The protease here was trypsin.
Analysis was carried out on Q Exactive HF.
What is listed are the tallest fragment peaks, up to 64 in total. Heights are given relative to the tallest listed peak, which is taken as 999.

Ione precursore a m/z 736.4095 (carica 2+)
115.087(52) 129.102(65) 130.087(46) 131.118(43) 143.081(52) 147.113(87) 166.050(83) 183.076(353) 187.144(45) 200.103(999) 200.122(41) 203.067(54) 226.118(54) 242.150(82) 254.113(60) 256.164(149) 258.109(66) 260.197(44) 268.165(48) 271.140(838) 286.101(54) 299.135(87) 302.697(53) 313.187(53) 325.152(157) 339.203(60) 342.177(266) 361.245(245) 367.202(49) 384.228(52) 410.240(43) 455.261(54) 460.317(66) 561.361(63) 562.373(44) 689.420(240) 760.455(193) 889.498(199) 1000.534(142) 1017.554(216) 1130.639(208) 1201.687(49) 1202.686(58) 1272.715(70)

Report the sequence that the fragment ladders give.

The precursor appears at m/z 736.4095 with charge 2+; its neutral mass is 1470.804 Da.

y ions read from the C-terminal end; the starting point is water plus a proton (19.018):
y1 147.113: +128.095 = K
y2 260.197: +113.084 = L/I
y3 361.245: +101.048 = T
y4 460.317: +99.072 = V
y5 561.361: +101.044 = T
y ion 689.420: +128.059 = a gap consistent with Q, or A + G
y ion 760.455: +71.035 = A
y ion 889.498: +129.043 = E
y ion 1017.554: +128.056 = Q
y ion 1130.639: +113.085 = L/I
y ion 1201.687: +71.048 = A
y ion 1272.715: +71.028 = A
Taking the last y ion from MH+ leaves 199.10 = a gap consistent with A + Q

The b series goes from the N-terminus, and its starting value is a proton (1.007):
b2 200.103: +199.096 = a gap consistent with A + Q
b3 271.140: +71.037 = A
b4 342.177: +71.037 = A
b5 455.261: +113.084 = L/I

Result: (199.096 Da)AALQEA(128.059 Da)TVTLK, incomplete where a mass is shown. I and L are not distinguished.

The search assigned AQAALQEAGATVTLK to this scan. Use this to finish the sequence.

199.096 = AQ (calculated 199.096)
128.059 = GA (calculated 128.059)
The peptide's calculated mass is 1470.804 Da.

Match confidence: 99%
Interpreted peaks:
y1	147.113
y2	260.197
y3	361.245
y4	460.317
y5	561.361
y7	689.420
y8	760.455
y9	889.498
y10	1017.554
y11	1130.639
y12	1201.687
y13	1272.715
b2	200.103
b3	271.140
b4	342.177
b5	455.261
y1-H2O	129.102
y1-NH3	130.087
y10-NH3	1000.534
b2-NH3	183.076
b3-NH3	254.113
b4-NH3	325.152
AA-CO internal	115.087
AA internal	143.081
LQ internal	242.150
AAL internal	256.164
QE internal	258.109
ALQ internal	313.187
y12 13C	1202.686